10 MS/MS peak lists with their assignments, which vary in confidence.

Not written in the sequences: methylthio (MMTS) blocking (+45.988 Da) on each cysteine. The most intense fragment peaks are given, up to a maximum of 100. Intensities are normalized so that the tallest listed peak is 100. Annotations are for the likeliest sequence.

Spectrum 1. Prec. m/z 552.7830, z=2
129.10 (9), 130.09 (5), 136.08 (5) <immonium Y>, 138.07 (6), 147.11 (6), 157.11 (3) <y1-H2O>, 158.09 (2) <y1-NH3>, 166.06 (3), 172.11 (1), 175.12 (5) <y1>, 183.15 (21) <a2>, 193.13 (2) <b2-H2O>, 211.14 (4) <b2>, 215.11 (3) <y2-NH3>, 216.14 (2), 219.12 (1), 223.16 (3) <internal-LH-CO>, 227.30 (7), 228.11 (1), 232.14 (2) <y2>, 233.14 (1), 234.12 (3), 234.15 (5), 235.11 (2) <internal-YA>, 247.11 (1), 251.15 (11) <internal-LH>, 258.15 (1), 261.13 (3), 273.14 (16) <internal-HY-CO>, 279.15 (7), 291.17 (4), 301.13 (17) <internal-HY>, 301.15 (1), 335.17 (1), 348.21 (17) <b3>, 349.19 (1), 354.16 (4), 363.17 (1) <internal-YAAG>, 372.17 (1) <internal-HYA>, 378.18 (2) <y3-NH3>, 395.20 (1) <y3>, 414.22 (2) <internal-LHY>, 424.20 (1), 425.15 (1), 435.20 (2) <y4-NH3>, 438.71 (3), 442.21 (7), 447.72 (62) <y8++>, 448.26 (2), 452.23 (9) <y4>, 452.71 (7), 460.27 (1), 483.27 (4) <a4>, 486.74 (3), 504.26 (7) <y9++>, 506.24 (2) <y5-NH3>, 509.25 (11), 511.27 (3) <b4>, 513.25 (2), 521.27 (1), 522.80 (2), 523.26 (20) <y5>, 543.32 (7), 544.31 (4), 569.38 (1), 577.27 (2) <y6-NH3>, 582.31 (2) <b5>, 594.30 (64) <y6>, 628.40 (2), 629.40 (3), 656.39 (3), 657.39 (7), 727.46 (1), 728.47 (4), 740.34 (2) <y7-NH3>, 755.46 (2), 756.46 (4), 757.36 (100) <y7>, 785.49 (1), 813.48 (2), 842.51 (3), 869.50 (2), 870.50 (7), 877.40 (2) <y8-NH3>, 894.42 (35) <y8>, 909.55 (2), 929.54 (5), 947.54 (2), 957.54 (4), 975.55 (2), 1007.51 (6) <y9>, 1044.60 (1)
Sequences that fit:
1. PLHYAAGYGR, 99%
Modifications: none; Precursor mass error: +0.2 ppm; Cleavages seen: 9 of 9; Residues whose order the peaks leave open: none

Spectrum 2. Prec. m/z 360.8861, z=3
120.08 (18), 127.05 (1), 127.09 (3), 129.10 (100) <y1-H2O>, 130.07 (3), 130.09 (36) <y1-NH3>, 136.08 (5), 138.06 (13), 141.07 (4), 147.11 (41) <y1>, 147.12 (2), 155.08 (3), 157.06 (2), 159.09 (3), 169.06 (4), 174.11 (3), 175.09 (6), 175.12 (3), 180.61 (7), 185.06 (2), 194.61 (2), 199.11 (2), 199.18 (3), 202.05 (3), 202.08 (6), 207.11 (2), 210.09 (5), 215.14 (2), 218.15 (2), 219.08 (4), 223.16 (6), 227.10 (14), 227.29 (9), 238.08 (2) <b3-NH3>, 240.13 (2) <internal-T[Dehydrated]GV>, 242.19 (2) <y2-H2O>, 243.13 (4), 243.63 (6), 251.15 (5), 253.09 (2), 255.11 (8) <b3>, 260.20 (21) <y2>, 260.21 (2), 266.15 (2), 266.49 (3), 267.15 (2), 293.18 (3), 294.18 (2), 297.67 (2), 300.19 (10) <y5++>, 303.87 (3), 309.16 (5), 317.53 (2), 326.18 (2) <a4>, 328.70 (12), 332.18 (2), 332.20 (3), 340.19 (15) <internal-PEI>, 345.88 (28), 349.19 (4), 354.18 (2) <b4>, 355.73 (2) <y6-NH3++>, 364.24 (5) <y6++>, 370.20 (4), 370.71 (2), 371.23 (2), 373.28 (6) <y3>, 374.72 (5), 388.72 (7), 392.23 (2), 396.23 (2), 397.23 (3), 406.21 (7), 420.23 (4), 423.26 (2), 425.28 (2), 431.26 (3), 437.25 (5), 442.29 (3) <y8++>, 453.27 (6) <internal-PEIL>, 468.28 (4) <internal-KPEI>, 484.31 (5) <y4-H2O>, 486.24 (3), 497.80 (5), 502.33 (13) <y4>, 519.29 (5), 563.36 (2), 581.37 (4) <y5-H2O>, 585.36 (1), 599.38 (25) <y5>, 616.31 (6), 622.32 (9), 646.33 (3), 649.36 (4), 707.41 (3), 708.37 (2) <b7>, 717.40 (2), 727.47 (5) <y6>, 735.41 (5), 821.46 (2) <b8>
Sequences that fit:
1. NT[Dehydrated]GVKPEILK, 85%
Modifications: dehydration on T2; Precursor mass error: +2.4 ppm; Cleavages seen: 8 of 9; Residues whose order the peaks leave open: N1-T2

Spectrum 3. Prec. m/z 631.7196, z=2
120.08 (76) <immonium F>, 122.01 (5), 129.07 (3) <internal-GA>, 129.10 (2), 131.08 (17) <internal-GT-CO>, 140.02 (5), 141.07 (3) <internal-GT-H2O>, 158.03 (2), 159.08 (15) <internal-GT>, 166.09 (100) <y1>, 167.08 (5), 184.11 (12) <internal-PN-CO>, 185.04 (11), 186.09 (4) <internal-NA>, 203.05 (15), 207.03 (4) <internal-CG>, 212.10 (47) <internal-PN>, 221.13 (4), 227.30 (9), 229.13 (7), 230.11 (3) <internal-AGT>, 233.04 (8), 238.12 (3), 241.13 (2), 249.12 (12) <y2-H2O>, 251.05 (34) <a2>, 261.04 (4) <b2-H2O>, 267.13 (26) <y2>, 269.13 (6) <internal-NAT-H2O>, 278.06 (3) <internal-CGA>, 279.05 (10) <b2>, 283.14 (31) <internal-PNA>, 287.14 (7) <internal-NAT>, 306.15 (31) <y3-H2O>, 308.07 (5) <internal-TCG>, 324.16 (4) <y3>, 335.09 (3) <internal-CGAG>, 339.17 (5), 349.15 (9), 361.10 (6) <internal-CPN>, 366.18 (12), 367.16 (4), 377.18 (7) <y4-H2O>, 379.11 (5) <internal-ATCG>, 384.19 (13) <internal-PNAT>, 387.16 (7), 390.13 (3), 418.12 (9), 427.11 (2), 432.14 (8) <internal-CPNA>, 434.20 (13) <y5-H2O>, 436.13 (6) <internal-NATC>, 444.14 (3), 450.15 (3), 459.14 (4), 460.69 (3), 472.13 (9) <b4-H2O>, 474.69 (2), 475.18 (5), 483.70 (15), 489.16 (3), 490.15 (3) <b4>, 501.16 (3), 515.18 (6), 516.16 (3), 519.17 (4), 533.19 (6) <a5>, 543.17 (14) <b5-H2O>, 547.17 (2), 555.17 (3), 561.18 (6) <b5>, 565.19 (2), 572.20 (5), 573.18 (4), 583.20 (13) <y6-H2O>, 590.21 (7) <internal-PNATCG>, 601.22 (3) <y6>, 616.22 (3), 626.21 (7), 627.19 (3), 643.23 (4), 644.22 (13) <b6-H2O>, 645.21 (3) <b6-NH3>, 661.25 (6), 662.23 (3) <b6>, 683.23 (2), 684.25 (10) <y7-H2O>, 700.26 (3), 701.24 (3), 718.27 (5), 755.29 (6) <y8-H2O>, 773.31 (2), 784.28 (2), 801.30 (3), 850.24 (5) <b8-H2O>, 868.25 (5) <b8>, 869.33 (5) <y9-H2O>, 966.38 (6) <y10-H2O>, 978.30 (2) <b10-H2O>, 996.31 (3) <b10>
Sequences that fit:
1. ECPNATCGAGTF, 99%
Modifications: only the fixed ones; Precursor mass error: +0.8 ppm; Cleavages seen: 8 of 11; Residues whose order the peaks leave open: E1-C2, P3-N4, C7-G8

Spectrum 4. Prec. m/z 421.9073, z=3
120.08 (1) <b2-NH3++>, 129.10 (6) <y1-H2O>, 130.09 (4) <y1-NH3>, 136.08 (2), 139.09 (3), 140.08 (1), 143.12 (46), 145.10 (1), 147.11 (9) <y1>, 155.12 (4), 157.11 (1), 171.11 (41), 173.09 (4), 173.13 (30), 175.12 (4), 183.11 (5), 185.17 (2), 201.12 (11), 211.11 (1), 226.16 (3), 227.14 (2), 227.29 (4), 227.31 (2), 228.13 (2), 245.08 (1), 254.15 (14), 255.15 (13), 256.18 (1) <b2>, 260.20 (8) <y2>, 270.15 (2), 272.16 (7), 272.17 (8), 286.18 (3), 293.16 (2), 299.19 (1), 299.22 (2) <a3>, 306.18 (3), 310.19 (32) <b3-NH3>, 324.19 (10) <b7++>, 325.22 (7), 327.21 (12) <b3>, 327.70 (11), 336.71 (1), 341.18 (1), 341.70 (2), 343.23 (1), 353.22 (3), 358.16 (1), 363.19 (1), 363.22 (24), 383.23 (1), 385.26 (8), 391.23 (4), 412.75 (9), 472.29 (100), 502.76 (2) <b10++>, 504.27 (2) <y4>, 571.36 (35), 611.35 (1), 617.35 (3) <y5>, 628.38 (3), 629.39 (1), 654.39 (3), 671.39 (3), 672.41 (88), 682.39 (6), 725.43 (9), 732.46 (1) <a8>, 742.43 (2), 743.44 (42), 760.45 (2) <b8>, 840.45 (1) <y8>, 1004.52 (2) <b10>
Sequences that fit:
1. RVAPGS[Dehydrated]PLEDIK, 35%

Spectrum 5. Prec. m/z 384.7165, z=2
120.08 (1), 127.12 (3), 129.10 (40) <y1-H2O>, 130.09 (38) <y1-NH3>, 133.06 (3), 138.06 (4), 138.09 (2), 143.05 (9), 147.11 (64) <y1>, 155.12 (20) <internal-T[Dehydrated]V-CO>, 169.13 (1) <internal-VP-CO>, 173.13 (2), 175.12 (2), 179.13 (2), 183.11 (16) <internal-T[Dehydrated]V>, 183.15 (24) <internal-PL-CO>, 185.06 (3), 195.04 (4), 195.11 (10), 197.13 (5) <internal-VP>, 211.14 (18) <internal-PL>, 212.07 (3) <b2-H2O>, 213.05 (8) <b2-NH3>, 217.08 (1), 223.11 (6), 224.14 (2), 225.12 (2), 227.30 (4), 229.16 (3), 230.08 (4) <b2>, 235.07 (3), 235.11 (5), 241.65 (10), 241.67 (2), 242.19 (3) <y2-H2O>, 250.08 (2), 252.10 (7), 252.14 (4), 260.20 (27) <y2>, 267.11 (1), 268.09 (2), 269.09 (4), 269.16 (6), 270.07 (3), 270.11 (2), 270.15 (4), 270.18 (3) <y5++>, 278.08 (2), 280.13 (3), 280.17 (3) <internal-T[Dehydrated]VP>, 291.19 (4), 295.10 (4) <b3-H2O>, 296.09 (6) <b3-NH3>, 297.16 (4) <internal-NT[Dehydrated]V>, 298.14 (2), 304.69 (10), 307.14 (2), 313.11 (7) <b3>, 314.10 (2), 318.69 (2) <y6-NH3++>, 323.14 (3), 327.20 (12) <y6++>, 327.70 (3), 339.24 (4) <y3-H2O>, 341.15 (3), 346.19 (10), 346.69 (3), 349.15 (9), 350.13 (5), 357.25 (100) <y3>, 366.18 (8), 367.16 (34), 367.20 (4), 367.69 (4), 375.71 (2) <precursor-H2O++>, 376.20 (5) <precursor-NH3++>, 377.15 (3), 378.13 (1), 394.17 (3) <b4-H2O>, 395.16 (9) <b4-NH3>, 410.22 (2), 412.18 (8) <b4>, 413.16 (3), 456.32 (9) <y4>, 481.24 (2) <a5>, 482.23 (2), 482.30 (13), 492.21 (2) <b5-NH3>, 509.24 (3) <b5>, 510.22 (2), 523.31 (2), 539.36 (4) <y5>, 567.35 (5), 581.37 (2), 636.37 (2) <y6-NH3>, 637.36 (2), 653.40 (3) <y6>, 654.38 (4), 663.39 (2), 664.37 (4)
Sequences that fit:
1. DNT[Dehydrated]VPLK, 90%
Modifications: dehydration on T3; Precursor mass error: +0.9 ppm; Cleavages seen: 6 of 6; Protein: Bifunctional ligase/repressor BirA (birA, P06709); Residues: 3-9; Residues whose order the peaks leave open: none

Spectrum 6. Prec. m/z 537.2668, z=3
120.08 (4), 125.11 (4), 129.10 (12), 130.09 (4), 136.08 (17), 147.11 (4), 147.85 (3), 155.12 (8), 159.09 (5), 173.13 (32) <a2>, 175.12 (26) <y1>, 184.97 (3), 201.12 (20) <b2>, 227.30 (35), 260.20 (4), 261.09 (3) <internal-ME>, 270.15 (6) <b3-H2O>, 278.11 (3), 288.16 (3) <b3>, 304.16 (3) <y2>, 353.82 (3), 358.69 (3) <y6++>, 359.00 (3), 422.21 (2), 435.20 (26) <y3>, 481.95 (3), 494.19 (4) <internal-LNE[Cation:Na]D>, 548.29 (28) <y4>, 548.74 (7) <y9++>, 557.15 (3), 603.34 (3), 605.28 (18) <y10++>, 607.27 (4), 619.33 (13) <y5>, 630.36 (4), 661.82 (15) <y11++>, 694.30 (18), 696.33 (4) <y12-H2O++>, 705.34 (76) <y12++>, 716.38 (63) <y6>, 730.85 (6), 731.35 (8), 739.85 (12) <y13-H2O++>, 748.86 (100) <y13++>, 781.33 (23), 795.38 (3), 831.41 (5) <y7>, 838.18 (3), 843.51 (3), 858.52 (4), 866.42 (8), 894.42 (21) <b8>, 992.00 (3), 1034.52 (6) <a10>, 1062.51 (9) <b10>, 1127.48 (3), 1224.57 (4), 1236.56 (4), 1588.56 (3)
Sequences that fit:
1. LSSLLNEDPAIMER with a sodium ion in place of a proton (+21.982 Da) (unlocalised), 90%

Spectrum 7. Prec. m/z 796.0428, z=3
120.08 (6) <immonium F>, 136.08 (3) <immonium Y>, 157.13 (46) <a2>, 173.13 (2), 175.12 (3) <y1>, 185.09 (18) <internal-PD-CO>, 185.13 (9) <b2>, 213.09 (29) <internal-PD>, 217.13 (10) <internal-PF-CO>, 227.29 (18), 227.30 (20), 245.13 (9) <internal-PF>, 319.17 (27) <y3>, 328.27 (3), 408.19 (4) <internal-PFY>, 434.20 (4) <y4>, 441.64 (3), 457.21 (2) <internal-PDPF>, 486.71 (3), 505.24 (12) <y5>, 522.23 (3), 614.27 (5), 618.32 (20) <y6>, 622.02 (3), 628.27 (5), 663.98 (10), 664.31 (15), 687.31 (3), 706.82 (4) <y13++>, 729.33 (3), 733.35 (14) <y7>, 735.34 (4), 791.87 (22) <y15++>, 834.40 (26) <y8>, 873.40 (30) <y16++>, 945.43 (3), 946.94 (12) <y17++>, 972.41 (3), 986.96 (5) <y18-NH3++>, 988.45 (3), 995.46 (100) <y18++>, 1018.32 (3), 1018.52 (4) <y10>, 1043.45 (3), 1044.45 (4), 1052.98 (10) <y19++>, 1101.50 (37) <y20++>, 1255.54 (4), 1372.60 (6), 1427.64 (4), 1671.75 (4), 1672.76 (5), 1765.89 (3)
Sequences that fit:
1. AIPDPFYGLENEAITDIADSGR and a sodium ion in place of a proton (+21.982 Da), position not fixed by the fragments, 90%

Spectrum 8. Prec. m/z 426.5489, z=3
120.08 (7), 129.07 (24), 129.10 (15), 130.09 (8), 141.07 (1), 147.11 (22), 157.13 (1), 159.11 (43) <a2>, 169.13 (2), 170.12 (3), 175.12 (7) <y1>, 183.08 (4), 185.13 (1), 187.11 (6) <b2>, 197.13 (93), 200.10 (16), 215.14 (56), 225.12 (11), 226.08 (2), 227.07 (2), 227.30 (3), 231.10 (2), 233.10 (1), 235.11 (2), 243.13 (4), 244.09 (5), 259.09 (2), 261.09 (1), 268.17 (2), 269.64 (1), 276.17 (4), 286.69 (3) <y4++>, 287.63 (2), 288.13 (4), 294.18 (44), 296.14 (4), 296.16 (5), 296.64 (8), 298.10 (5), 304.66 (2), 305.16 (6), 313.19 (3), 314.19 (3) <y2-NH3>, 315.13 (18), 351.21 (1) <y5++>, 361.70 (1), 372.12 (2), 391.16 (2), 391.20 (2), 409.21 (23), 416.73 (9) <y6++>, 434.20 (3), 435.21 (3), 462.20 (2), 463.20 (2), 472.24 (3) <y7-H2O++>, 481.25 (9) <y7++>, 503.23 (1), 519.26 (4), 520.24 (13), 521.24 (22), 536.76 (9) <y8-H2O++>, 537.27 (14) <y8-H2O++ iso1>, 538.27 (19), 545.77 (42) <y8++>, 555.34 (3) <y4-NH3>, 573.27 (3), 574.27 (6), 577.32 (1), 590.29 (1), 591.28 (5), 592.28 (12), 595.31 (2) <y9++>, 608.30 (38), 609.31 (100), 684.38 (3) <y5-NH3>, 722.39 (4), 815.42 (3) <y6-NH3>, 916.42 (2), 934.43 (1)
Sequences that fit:
1. SVEEMEQIRR picked at isotope +1, 99%
Modifications: none; Cleavages seen: 7 of 9; Residues whose order the peaks leave open: Q7-R9

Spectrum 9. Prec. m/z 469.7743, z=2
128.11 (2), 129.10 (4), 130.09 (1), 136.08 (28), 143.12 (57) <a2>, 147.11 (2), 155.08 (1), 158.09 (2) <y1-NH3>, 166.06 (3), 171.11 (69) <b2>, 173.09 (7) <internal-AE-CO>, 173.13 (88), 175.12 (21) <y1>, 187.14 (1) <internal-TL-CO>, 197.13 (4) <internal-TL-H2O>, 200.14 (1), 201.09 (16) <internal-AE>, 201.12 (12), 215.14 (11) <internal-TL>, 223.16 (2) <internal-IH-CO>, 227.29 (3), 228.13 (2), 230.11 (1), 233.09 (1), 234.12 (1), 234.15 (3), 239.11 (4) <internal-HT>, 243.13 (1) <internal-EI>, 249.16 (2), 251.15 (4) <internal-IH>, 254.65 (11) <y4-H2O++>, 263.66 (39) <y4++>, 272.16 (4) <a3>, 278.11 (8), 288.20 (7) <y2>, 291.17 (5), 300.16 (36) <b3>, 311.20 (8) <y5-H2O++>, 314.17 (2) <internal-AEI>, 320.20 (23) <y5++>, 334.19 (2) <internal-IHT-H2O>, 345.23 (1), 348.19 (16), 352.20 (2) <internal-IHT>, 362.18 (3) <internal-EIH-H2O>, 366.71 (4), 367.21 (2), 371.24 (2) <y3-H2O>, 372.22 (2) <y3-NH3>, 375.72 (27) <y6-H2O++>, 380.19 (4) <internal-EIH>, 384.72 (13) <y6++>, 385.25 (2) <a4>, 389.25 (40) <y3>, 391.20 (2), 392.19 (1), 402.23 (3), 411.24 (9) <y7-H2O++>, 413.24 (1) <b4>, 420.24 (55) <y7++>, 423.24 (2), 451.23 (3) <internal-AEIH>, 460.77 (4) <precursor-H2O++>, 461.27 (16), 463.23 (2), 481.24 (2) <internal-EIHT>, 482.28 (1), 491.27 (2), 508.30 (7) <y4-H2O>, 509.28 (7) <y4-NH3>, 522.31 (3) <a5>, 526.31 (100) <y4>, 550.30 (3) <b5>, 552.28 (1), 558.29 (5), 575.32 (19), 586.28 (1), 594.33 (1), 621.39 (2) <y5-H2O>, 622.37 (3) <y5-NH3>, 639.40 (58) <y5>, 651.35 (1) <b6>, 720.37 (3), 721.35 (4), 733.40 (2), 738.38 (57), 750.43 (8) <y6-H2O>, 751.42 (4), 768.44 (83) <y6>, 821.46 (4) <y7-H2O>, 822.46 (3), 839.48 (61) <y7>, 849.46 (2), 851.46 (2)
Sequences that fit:
1. VAEIHTLR, 99%
Modifications: none; Precursor mass error: -0.5 ppm; Cleavages seen: 7 of 7; Residues whose order the peaks leave open: none

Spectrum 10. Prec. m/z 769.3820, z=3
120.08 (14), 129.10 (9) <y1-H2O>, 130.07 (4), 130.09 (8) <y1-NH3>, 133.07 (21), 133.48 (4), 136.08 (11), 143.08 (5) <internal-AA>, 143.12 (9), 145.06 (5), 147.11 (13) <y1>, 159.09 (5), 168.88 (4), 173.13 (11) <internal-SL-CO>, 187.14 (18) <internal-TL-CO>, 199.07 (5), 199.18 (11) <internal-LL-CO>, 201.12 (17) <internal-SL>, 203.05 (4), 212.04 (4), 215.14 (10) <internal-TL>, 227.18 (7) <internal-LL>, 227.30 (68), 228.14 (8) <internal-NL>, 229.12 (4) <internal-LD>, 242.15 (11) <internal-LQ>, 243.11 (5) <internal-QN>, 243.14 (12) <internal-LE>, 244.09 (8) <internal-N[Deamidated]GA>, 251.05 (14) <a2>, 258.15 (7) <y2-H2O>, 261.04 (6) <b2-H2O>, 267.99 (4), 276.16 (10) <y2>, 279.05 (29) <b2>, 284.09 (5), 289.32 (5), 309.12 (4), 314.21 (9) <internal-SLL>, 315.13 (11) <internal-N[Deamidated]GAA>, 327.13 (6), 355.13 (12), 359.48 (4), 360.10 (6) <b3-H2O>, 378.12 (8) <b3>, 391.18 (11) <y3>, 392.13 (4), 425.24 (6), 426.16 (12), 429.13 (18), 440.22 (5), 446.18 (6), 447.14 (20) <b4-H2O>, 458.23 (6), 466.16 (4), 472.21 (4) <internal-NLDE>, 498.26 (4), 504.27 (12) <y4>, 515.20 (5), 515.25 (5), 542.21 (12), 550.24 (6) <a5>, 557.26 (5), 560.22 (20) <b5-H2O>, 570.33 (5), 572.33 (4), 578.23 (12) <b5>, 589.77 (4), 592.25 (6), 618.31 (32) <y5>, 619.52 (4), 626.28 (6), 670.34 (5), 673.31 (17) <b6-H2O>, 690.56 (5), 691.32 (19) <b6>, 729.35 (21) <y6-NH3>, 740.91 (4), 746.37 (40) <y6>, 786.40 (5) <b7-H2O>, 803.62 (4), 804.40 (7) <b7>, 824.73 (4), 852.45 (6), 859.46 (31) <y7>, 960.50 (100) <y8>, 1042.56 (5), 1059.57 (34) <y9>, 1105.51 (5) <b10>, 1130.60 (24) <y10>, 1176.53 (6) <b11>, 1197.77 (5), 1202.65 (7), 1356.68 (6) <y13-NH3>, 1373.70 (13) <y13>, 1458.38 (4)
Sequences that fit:
1. ECVSLLLEN[Deamidated]GAAVTLQNLDEK, 95%
Modifications: deamidation on N9; Precursor mass error: +2.6 ppm; Cleavages seen: 17 of 20; Residues whose order the peaks leave open: E1-C2, S4-L5, N9-G10

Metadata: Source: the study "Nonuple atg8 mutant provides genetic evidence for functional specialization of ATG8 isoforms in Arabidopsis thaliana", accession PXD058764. In terms of species, the sample is from Arabidopsis thaliana. Experimental condition: strain: Col-0; material: seedlings, 7-day-old; extract: streptavidin pull-down of biotinylated proteins, on-bead trypsin digest. The digestion used trypsin. Measured on Orbitrap Exploris 480 (HCD).